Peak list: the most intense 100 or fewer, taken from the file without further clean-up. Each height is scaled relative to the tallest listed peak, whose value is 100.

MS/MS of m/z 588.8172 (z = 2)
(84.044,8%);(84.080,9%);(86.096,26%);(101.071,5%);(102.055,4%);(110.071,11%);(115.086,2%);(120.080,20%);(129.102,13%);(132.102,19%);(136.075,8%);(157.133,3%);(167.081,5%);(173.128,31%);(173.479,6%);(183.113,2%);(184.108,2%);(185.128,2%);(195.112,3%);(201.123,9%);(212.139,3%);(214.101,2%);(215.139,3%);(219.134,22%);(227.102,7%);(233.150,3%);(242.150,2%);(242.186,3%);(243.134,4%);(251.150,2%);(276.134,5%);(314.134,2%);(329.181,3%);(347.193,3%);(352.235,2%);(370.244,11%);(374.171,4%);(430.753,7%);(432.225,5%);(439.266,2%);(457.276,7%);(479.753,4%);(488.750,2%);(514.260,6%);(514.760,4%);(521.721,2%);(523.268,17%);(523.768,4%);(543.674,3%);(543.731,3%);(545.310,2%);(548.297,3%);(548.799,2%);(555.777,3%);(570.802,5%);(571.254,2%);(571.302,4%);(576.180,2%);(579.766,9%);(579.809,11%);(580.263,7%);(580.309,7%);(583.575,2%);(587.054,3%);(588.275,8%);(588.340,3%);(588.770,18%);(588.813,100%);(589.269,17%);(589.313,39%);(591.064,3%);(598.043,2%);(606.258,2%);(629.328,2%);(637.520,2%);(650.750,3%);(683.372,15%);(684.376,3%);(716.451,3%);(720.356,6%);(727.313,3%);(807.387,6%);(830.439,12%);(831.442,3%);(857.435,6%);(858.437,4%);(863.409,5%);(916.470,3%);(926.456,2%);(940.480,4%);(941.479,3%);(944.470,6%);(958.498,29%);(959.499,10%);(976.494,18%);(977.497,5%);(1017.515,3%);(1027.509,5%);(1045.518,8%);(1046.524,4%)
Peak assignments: 132.102 y1 +L, 219.134 y2 +S, 347.193 y3 +Q, 720.356 y6 +PEF, 807.387 y7 +S, 242.186 b2 +KL, 370.244 b3 +Q, 457.276 b4 +S, 683.372 b6 +PE, 830.439 b7 +F, 958.498 b8 +Q, 479.753 b8(2+), 523.268 b9(2+) +S, 201.123 y2-H2O, 329.181 y3-H2O, 352.235 b3-H2O, 439.266 b4-H2O, 940.480 b8-H2O, 514.260 b9-H2O(2+), 579.809 precursor-H2O(2+), 588.813 precursor(2+), 227.102 int. PE, 242.150 int. LQ, 276.134 int. FQ, 314.134 int. SPE, 374.171 int. PEF, 84.044 immonium E-H2O, 84.080 immonium K-NH3, 86.096 immonium L/I, 101.071 immonium Q, 102.055 immonium E, 120.080 immonium F, 514.760 b9-H2O(2+)+i, 523.768 b9(2+)+i, 580.309 precursor-H2O(2+)+i, 589.313 precursor(2+)+i, 684.376 b6+i, 831.442 b7+i, 941.479 b8-H2O+i, 959.499 b8+i
Match: KLQSPEFQSL [confident, 99%]
Mods: none; Elemental formula: C53H85N13O17; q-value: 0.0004; Neutral mass: 1175.620 Da; Order not shown by the fragments: K1-L2, P5-E6

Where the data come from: Material from Homo sapiens was analysed. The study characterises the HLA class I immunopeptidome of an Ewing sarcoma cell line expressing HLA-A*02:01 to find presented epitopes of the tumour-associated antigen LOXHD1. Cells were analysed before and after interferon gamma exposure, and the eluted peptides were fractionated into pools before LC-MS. Which protease was used? None; the peptides were measured undigested. Mass spectrometer: Orbitrap Fusion. Fragmentation method: HCD.